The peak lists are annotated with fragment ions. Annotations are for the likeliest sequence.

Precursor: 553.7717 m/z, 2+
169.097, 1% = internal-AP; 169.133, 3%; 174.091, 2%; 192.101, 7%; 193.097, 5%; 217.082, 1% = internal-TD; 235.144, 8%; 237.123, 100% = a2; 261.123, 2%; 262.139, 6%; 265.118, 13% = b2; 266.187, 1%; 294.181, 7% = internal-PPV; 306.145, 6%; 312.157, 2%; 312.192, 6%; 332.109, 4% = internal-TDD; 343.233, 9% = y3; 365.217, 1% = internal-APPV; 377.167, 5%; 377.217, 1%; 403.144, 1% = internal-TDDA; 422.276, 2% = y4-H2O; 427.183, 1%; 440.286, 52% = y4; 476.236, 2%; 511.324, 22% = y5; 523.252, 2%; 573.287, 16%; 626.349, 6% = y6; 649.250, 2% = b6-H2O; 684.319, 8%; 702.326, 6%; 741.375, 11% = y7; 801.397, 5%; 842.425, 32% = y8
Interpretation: TYTDDAPPVK
Probability: 0.99
Alternatives: none found
Mods: none
Chemical formula: C49H75N11O18
Error: -0.3 ppm
Share of listed intensity explained: 74%
Source protein: PslE (pslE, Q9I1N4)
Species: Pseudomonas aeruginosa
Stretches of unproven order: T1-Y2, P8-K10
Another precursor seems to contribute: AAYVEPVDDK [z=2] - y2 = 262.139; b3 = 306.145; y3 = 377.167; y4 = 476.236; y5 = 573.287; y6 = 702.326; y7 = 801.397

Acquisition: The sample was obtained from Pseudomonas aeruginosa PAO1. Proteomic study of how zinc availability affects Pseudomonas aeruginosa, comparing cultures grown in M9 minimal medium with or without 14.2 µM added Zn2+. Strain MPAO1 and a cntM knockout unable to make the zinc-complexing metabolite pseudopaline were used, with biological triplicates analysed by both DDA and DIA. Sample details: material: cells; medium: M9 minimal medium; time: 16 h (mid-log phase). The peptides come from proteins digested with trypsin. MS used: Q Exactive.